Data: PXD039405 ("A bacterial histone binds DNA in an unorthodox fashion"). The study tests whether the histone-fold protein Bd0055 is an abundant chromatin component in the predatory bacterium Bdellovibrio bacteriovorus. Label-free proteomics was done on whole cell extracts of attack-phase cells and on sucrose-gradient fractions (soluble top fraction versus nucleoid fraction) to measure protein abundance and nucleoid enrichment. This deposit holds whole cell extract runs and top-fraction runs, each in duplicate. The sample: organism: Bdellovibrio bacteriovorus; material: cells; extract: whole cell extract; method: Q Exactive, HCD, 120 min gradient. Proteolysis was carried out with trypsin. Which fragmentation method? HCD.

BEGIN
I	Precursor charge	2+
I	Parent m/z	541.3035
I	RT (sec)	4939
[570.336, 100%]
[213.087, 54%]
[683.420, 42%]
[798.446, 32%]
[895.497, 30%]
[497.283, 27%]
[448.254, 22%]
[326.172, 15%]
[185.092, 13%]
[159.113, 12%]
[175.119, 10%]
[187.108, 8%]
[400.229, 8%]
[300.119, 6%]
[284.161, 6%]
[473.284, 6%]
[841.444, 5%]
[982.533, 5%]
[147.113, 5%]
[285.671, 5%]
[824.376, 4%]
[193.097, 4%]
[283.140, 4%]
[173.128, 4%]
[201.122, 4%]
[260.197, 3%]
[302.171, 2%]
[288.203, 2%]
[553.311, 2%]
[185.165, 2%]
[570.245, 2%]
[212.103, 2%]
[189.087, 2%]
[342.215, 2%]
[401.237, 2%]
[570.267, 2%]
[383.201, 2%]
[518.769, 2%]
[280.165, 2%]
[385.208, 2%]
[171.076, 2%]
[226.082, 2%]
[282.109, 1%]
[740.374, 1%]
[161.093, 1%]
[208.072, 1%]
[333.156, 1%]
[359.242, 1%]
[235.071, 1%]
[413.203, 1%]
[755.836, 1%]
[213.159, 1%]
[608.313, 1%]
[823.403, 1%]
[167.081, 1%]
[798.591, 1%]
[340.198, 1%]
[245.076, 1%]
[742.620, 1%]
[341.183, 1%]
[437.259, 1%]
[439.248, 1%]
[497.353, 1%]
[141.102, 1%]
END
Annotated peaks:
159.11  a2
167.08  internal SP-H2O
175.12  y1
185.09  internal SP
187.11  b2
212.10  internal PN
213.09  internal PD
282.11  internal SPD-H2O
283.14  internal PNA
284.16  b3
285.67  y5(2+)
288.20  y2
300.12  internal SPD
326.17  internal PDL
342.22  y6(2+)
359.24  y3
413.20  internal SPDL
439.25  y8-H2O(2+)
448.25  y8(2+)
473.28  y4
553.31  y5-NH3
570.34  y5
683.42  y6
798.45  y7
895.50  y8
982.53  y9
Match: VSPDLPNALR (prob. 99%)
Intensity explained: 78% | Residues whose order the peaks leave open: none
Probable second peptide in the scan: TSLVFGQM(+15.99)NEPPGAR (3+), giving b2 189.09, b3 302.17, y4 400.23, b4 401.24, y5 497.28, y7 740.37